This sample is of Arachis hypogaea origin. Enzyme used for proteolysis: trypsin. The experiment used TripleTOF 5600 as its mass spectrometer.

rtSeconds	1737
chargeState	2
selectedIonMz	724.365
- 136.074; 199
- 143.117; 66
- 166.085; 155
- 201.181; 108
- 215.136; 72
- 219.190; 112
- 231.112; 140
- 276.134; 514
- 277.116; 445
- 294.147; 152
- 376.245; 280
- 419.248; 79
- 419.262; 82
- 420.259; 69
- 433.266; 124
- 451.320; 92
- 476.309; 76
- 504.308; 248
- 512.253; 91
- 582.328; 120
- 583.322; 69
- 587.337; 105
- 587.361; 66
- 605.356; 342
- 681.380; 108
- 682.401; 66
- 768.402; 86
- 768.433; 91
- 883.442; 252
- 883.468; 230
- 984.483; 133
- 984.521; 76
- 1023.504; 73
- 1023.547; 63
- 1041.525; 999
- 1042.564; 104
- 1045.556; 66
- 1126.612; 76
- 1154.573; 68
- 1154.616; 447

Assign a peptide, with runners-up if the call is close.
(itraq8)-AGATYDTGIQF - 0.99

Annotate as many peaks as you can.
imm. Y (136.074), y1 (166.085), y2-H2O (276.134), y2-NH3 (277.116), y2 (294.147), b1 (376.245), b2 (433.266), a3 (476.309), b3 (504.308), b4-H2O (587.337), b4 (605.356), b5 (768.433), b6 (883.442), b7 (984.483), b8-H2O (1023.504), b8 (1041.525), a9 (1126.612), b9 (1154.616)

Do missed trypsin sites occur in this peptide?
Count: 0.

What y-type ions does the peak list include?
y1 and y2.